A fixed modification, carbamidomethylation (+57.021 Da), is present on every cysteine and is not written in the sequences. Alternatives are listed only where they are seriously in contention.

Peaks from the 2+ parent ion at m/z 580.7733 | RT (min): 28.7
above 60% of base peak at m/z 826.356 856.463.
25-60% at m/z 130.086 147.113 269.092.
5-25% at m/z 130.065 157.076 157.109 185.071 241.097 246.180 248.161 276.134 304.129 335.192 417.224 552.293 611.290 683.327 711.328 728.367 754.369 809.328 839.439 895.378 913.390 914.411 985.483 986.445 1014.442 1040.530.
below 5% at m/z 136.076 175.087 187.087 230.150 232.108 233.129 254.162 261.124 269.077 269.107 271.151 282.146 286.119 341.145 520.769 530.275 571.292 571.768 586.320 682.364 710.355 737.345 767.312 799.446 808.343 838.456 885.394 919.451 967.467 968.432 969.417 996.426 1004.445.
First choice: RPYYMDSTK 0.99
PTMs: none | Chemical formula: C51H77N13O16S | Monoisotopic mass: 1159.5332 Da | Precursor error: -1.0 ppm | Explained intensity: 45% | Bonds covered: 7 of 8 | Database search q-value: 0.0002
Peaks accounted for: 147.113 = y1, 248.161 = y2, 335.192 = y3, 1004.445 = y8, 254.162 = b2, 417.224 = b3, 711.328 = b5, 826.356 = b6, 913.390 = b7, 1014.442 = b8, 130.086 = y1-17, 230.150 = y2-18, 808.343 = b6-18, 809.328 = b6-17, 895.378 = b7-18, 996.426 = b8-18, 885.394 = a7, 986.445 = a8, 571.768 = precursor-18^2+, 233.129 = int PY-28, 261.124 = int PY, 136.076 = imm. Y

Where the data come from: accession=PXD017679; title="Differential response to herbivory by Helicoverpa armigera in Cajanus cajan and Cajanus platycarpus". Sample source (organism): Cajanus cajan. The sample: material: leaf. Digestion protease: trypsin. Instrument of acquisition: Q Exactive HF.